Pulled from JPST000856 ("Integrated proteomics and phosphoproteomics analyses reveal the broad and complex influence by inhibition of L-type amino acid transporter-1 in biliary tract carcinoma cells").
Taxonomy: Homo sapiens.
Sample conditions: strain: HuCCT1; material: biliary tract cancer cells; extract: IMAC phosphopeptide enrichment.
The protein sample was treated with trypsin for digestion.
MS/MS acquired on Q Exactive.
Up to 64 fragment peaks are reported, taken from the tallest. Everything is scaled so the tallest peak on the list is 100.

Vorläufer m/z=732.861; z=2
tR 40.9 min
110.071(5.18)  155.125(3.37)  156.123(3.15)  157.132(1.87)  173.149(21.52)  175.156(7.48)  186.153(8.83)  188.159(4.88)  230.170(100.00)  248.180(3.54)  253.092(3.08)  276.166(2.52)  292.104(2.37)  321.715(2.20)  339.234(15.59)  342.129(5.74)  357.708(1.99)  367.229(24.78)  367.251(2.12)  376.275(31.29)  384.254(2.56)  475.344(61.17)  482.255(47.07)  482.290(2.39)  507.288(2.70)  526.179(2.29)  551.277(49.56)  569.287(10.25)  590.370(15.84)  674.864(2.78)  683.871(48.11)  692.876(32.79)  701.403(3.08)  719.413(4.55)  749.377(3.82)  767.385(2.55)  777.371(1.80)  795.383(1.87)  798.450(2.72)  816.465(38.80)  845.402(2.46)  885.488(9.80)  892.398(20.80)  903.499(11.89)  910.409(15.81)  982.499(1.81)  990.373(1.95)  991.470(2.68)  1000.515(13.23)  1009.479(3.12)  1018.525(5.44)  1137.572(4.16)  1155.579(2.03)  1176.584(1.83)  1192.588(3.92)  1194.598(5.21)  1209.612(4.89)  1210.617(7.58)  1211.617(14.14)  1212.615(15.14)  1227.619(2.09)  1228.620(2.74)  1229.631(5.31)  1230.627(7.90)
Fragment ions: 376.28 y1, 475.34 y2, 590.37 y3, 719.41 y4, 816.47 y5, 367.23 b1, 482.26 b2, 990.37 b6, 701.40 y4-H2O, 798.45 y5-H2O, 885.49 y6-H3PO4, 1000.52 y7-H3PO4, 551.28 b3-H3PO4, 777.37 b5-H3PO4, 892.40 b6-H3PO4, 991.47 b7-H3PO4, 339.23 a1, 683.87 parent-H3PO4²⁺, 342.13 int(PED), 110.07 imm H, 230.17 intact tag
Proposed sequence: (+229.16)-HDS(+79.97)PEDVK(+229.16) (99%)
PTMs: a TMT 6/10/11-plex tag on the N-terminus, phosphorylation on S3 and a TMT 6/10/11-plex tag on K8 | Theoretical neutral mass: 1463.7063 Da | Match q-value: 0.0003 | Neutral mass: 1463.707 Da | Order not shown by the fragments: none